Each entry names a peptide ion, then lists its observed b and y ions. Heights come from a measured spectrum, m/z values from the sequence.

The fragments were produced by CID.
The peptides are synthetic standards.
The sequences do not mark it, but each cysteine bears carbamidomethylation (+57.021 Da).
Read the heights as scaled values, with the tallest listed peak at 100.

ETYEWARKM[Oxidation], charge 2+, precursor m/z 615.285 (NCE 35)
231.10 4 b2
294.15 14 y2
354.19 12 y5++
394.16 5 b3
418.71 7 y6++
450.25 34 y3
468.71 17 b7++
500.24 95 y7++
521.29 73 y4
523.20 13 b4
532.76 13 b8++
550.76 58 y8++
707.37 100 y5
709.28 6 b5
780.32 4 b6
836.41 40 y6
936.42 21 b7
999.47 23 y7
1064.52 32 b8
1100.52 1 y8

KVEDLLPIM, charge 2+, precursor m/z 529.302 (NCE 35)
150.06 1 y1
228.17 1 b2
263.14 2 y2
349.71 1 b6++
357.21 2 b3
360.20 70 y3
398.23 19 b7++
454.78 11 b8++
472.24 1 b4
473.28 17 y4
585.32 17 b5
586.36 5 y5
698.41 100 b6
701.39 2 y6
795.46 4 b7
830.43 1 y7
908.55 38 b8
929.50 1 y8

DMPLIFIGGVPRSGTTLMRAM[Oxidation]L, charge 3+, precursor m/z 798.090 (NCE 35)
247.07 1 b2
279.14 1 y2
319.16 1 y5++
344.13 2 b3
350.17 1 y3
375.70 1 y6++
426.23 1 y7++
457.21 8 b4
476.75 1 y8++
505.26 1 y9++
506.28 2 y4
570.30 16 b5
626.83 3 y11++
637.32 8 y5
648.86 2 b12++
675.36 37 y12++
692.38 2 b13++
724.89 22 y13++
750.40 4 y6
753.40 47 y14++
771.41 6 b15++
781.91 74 y15++
821.93 2 b16++
830.45 17 b7
838.45 35 y16++
851.45 3 y7
878.48 8 b17++
887.47 13 b8
911.99 100 y17++
944.00 2 b18++
944.49 10 b9
952.50 2 y8
968.53 32 y18++
1009.52 3 y9
1022.05 6 b19++
1025.07 10 y19++
1043.56 20 b10
1057.57 6 b20++
1073.60 50 y20++
1096.55 2 y10
1131.08 5 b21++
1140.61 3 b11
1252.65 1 y11
1296.71 1 b12
1349.70 1 y12
1383.75 1 b13
1440.77 1 b14
1448.77 1 y13
1541.81 1 b15
1562.81 1 y15

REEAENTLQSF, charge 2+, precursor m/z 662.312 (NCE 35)
253.12 31 y2
286.15 1 b2
308.14 1 b5++
365.16 1 b6++
381.18 19 y3
415.69 9 b7++
472.23 9 b8++
486.23 5 b4
494.26 6 y4
536.26 18 b9++
579.77 100 b10++
595.31 6 y5
615.27 12 b5
709.35 6 y6
729.32 12 b6
830.36 23 b7
838.39 3 y7
909.43 1 y8
943.45 59 b8
1038.47 1 y9
1071.51 64 b9
1158.54 2 b10
1167.52 1 y10